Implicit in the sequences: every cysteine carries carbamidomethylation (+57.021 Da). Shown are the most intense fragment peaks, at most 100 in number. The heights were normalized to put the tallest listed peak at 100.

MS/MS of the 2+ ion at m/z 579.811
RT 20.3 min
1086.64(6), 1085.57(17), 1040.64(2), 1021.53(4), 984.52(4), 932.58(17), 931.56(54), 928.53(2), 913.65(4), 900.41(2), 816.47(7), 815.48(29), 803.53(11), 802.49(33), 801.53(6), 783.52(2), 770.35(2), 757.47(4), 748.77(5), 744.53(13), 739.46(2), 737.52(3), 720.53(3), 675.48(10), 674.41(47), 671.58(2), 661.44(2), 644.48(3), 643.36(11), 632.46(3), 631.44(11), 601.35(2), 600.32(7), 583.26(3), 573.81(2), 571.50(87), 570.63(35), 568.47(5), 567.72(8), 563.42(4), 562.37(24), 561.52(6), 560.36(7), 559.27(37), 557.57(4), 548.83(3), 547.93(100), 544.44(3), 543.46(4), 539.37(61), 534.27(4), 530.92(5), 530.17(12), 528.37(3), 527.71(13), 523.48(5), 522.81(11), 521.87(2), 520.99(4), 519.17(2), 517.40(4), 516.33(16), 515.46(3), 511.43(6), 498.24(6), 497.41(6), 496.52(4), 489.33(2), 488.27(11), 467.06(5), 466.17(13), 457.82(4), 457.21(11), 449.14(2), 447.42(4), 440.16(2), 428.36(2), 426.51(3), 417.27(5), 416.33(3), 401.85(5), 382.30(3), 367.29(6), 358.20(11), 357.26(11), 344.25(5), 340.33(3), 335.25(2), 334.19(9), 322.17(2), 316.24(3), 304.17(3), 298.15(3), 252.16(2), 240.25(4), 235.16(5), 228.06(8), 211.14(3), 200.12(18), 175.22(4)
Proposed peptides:
  NIEKDAALER 0.99
Modified residues: none; Chemical formula: C48H83N15O18; Calculated mass: 1157.6041 Da; Explained intensity: 37%; Cleavages seen: 9 of 9; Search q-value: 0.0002; Protein: ATP-dependent Clp protease ATP-binding subunit ClpC (clpC, Q99W78); Location: 323-332; Protein's organism: Staphylococcus aureus; Neutral mass: 1157.607 Da
Matched peaks:
y1: 175.22
a2: 200.12
b2-NH3: 211.14
y2: 304.17
b3: 357.26
y3: 417.27
a4 or y8-H2O++: 457.21
y8++: 466.17
y4: 488.27
y4 isotope: 489.33
y9++: 522.81
y5: 559.27
y5 isotope: 560.36
precursor-H2O++: 570.63
b5-NH3: 583.26
b5: 600.32
b5 isotope: 601.35
a6: 643.36
y6: 674.41
y6 isotope: 675.48
y7: 802.49
y7 isotope: 803.53
y8: 931.56
y8 isotope: 932.58
b9: 984.52

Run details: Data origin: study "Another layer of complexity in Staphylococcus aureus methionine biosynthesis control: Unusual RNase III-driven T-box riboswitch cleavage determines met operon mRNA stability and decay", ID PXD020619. This one is from Staphylococcus aureus subsp. aureus str. Newman. Recorded for this sample: strain: Newman; material: cells; medium: chemically defined medium without methionine; treatment: methionine addition after methionine deprivation; dose: 10 mM methionine; time: 60 min after methionine addition; method: Orbitrap Elite, label-free. Peptides were generated by digestion with trypsin. The method of fragmentation was CID. Fragments were measured at unit resolution, so match them within 0.5 m/z.